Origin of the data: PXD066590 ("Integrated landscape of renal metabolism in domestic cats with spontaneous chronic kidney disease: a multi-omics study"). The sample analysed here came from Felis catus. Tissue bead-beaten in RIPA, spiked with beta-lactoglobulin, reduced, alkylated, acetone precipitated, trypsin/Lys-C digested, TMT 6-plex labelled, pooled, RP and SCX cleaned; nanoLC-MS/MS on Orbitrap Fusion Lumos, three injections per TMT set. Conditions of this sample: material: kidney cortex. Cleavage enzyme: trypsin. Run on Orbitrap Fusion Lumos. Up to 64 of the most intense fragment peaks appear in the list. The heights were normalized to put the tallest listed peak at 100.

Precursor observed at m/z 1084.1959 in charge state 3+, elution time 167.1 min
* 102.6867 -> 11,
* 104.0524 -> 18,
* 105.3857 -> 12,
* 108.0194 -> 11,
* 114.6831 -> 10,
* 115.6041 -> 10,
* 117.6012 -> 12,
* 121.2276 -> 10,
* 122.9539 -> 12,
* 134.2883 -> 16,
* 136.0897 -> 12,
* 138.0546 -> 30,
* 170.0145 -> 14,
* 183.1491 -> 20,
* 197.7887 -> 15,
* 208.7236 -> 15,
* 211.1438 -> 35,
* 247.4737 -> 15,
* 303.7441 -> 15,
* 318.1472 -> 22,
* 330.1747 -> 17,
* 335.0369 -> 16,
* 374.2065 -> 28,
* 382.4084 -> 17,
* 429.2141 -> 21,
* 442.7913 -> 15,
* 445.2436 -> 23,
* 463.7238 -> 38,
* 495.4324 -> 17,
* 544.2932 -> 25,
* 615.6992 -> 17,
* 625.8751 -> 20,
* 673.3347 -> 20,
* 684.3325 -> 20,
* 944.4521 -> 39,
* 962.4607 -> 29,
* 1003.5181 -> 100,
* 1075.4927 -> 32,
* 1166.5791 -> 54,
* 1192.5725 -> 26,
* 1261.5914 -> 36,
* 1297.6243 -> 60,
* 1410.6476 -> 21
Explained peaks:
- y8, 1003.5181
- y9, 1166.5791
- y10, 1297.6243
- b3, 544.2932
- b4, 673.3347
- b7, 962.4607
- b9, 1192.5725
- b11, 1410.6476
- b7-H2O, 944.4521
- b8-H2O, 1075.4927
- b10-H2O, 1261.5914
- int(PL-CO), 183.1491
- int(PL), 211.1438
- int(SMV), 318.1472
- int(PLY), 374.2065
- int(SMPL), 429.2141
- int(PLYA), 445.2436
- immonium M, 104.0524
Best match: (tmt)-NEAETTSMVSMPLYAVMYPVFNELER
Chance of being right: 90%
PTMs: a TMT 6/10/11-plex tag on the N-terminus | Molecular formula: C141[13C]4H225N32[15N]O45S3 | Calculated mass: 3249.5599 Da | Intensity explained: 60% | Backbone bonds with an ion: 8 of 25 | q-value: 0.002 | From protein: Programmed cell death protein 10 dimerisation domain-containing protein (PDCD10, A0ABI7WU57) | Organism: Felis catus